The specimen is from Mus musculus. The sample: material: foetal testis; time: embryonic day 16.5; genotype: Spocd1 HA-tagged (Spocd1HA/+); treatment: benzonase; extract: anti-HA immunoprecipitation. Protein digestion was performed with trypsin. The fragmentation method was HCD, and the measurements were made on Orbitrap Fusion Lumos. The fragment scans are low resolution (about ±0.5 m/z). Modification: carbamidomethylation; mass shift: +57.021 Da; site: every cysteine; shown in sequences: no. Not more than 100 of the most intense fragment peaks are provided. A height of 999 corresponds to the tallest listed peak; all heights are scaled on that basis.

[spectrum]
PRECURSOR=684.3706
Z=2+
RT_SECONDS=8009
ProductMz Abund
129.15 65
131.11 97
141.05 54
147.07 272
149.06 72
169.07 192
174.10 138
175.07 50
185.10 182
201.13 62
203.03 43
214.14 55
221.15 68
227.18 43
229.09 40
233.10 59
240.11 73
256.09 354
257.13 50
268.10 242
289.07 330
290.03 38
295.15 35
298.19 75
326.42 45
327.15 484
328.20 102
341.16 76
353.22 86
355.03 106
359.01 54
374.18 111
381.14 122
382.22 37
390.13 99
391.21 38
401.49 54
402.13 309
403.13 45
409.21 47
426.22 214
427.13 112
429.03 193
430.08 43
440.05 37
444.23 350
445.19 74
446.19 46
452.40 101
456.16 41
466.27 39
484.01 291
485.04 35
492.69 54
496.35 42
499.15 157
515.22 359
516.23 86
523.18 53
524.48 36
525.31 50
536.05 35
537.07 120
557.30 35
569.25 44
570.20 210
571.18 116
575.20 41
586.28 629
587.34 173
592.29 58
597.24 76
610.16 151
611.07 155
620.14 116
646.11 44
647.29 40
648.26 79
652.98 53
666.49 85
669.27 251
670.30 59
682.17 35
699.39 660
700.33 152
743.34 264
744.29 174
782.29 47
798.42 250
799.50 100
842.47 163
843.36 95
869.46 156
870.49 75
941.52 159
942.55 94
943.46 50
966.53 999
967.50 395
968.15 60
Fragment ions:
m/z 174.10: b1
m/z 175.07: y1
m/z 289.07: b2
m/z 374.18: a3
m/z 402.13: b3
m/z 403.13: b3 M+1
m/z 426.22: y4-H2O or y9-H2O++
m/z 444.23: y4
m/z 445.19: y4 M+1
m/z 484.01: y10++
m/z 499.15: b4
m/z 515.22: y5
m/z 516.23: y5 M+1
m/z 569.25: y6-NH3
m/z 570.20: b5
m/z 586.28: y6
m/z 587.34: y6 M+1
m/z 669.27: b6
m/z 670.30: b6 M+1
m/z 699.39: y7
m/z 700.33: y7 M+1
m/z 782.29: b7
m/z 798.42: y8
m/z 799.50: y8 M+1
m/z 869.46: y9
m/z 870.49: y9 M+1
m/z 966.53: y10
m/z 967.50: y10 M+1
Possible peptides:
1. [Acetyl]-MDLPAVLAAPATR: 99%
Chemical formula: C60H102N16O18S; Theoretical neutral mass: 1366.7279 Da; Precursor error: -0.9 ppm; Share of listed intensity explained: 50%; Bonds covered: 10 of 12; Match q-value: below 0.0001; From protein: Zinc finger protein ZXDC (Zxdc, Q8C8V1); Position in protein: 1-13; Measured neutral mass: 1366.727 Da; Order not fixed by the main ion series: P10-T12